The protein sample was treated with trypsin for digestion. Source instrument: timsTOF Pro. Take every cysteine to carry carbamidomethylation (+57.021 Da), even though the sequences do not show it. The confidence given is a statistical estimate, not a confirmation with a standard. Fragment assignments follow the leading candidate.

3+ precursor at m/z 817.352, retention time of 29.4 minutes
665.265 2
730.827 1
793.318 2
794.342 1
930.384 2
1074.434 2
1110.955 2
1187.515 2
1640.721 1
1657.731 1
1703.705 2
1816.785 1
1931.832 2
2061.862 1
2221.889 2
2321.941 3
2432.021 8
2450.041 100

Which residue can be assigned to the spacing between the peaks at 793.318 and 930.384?
Taking the difference yields 137.066, in agreement with histidine (H), residue mass 137.059.

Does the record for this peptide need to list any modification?
No.

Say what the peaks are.
665.265 = y(6) | 793.318 = y(7) | 930.384 = y(8) | 1074.434 = y(10) | 1187.515 = y(11) | 730.827 = y(13)²⁺ | 1703.705 = y(15) | 1816.785 = y(16) | 1931.832 = y(17) | 1110.955 = y(19)²⁺ | 2321.941 = y(20) | 1657.731 = b(14) | 1640.721 = b(14)-NH3 | 2450.041 = prec

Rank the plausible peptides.
KTCEDINECLLGSHQCSGGER (99%)

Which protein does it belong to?
Fibulin-1 (fbln1, A0A6P6JCM0, Carassius auratus), residues 192 to 212.

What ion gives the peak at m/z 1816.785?
The ion y(16) accounts for m/z 1816.785: the last 16 residues (INECLLGSHQCSGGER), charge 1+.

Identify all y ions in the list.
y6, y7, y8, y10, y11, y13, y15, y16, y17, y19 and y20.

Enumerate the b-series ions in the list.
b14.